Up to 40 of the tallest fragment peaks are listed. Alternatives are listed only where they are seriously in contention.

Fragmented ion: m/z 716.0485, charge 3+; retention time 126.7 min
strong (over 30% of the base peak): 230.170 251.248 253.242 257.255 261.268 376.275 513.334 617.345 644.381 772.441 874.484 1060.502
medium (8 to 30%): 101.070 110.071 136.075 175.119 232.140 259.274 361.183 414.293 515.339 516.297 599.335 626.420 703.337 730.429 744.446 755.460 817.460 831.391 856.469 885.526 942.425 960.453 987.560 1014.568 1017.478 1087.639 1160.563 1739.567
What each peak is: 175.119 y1; 232.140 y2; 361.183 y3; 703.337 y6; 831.391 y7; 1060.502 y9; 516.297 b3; 617.345 b4; 730.429 b5; 817.460 b6; 874.484 b7; 987.560 b8; 942.425 y8-17; 599.335 b4-18; 856.469 b7-18; 101.070 Q immonium; 230.170 whole tag
Top hit: [+229.1629]-ASQTLSGLVTQQNLDEGR (0.99)
Modifications: a TMT 6/10/11-plex tag on the N-terminus | Theoretical neutral mass: 2145.1229 Da | Precursor mass error: +0.4 ppm | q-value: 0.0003 | From protein: Malic enzyme (MGAL_10B040490, A0A8B6DP52) | Taxon: Mytilus galloprovincialis | Observed mass: 2145.124 Da | Residues the ladder does not order: A1-Q3, T10-Q11, N13-D15

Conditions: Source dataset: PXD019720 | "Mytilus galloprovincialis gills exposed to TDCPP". The sample was prepared from Mytilus galloprovincialis. Recorded for this sample: run type: fraction series; material: gills; mixed conditions: control, solvent control (acetone) and TDCPP 10 µg/L at 7 and 28 days; extract: high pH reversed-phase peptide fraction; fraction: fraction 4. Cleavage enzyme: trypsin. Recorded on LTQ Orbitrap Elite.